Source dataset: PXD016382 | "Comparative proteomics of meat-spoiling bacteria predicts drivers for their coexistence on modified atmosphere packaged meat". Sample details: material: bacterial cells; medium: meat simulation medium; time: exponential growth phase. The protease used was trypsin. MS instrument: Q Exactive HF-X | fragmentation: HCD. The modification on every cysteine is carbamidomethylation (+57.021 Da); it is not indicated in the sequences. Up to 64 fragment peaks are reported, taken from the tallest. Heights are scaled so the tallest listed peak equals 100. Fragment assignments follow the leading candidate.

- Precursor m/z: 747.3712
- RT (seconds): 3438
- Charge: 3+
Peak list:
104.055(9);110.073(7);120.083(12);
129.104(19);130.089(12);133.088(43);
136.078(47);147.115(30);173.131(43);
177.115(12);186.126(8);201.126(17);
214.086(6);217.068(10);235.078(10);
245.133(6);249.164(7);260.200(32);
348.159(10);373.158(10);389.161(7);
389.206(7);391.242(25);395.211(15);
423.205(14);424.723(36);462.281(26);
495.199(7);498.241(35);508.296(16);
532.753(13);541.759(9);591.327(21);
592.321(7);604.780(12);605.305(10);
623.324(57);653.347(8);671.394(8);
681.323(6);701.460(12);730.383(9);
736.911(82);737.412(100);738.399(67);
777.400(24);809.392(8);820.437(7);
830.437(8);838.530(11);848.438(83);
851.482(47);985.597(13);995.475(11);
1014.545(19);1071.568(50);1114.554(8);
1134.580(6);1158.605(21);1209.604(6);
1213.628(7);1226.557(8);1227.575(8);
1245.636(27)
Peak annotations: 147.12 [y1 +K], 260.20 [y2 +L], 391.24 [y3 +M], 462.28 [y4 +A], 591.33 [y5 +E], 738.40 [y6 +F], 851.48 [y7 +L], 1014.55 [y8 +Y], 1071.57 [y9 +G], 1158.61 [y10 +S], 1245.64 [y11 +S], 809.39 [y15(2+)], 201.13 [b2 +SI], 395.21 [b4 +GH], 508.30 [b5 +I], 623.32 [b6 +D], 777.40 [b8 +PG], 389.21 [b8(2+)], 848.44 [b9 +A], 424.72 [b9(2+)], 995.48 [b10 +M(ox)], 498.24 [b10(2+)], 541.76 [b11(2+) +S], 1226.56 [b13 +SG], 129.10 [y1-H2O], 130.09 [y1-NH3], 532.75 [b11-H2O(2+)], 604.78 [b13-H2O(2+)], 173.13 [a2], 820.44 [a9], 217.07 [internal M(ox)S-H2O], 235.08 [internal M(ox)S], 245.13 [internal ML], 348.16 [internal FEA], 373.16 [internal PGAM(ox)], 423.21 [internal GHID], 104.06 [immonium M], 110.07 [immonium H], 120.08 [immonium F], 136.08 [immonium Y]
Rank 1: SIGHIDPGAM(ox)SSGYLFEAMLK (99%)
Matched intensity: 70%; Backbone bonds with an ion: 17 of 20; Taxon: Carnobacterium divergens; Observed mass: 2239.092 Da; Order not fixed by the main ion series: S1-I2, G3-H4, P7-G8